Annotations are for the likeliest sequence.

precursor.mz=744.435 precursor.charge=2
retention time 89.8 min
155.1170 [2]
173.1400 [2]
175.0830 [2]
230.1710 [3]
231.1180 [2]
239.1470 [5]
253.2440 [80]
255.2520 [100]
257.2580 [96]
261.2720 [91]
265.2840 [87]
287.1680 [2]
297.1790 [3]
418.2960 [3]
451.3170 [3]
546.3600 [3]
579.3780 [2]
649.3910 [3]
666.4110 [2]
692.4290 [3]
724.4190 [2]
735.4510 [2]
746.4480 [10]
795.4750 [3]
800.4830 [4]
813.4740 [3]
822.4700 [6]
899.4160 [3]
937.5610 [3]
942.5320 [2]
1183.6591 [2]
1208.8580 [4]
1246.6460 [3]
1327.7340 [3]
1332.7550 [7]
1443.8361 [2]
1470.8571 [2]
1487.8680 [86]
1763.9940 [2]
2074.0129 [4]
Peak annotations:
m/z 418.30: b1
m/z 451.32: y1
m/z 546.36: b2
m/z 579.38: y2
m/z 649.39: y3-NH3
m/z 666.41: y3
m/z 795.48: y4-H2O
m/z 813.47: y4
m/z 822.47: b4
m/z 942.53: y5
m/z 1487.87: prec
Proposed sequence: [TMTpro]-LQEFSQK[TMTpro]
Estimated probability: 90%
Also possible: none
Modifications: a TMTpro tag on the N-terminus and a TMTpro tag on K7
Chemical formula: C55[13C]14H112N12[15N]4O19
Calculated monoisotopic mass: 1486.8641 Da
Intensity explained: 18%
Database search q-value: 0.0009
Precursor neutral mass: 1486.855 Da
Order not shown by the fragments: none

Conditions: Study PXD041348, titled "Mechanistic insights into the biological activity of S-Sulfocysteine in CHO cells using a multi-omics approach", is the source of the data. The sample is from Cricetulus griseus. enzyme=trypsin. Instrument for these spectra: timsTOF Pro.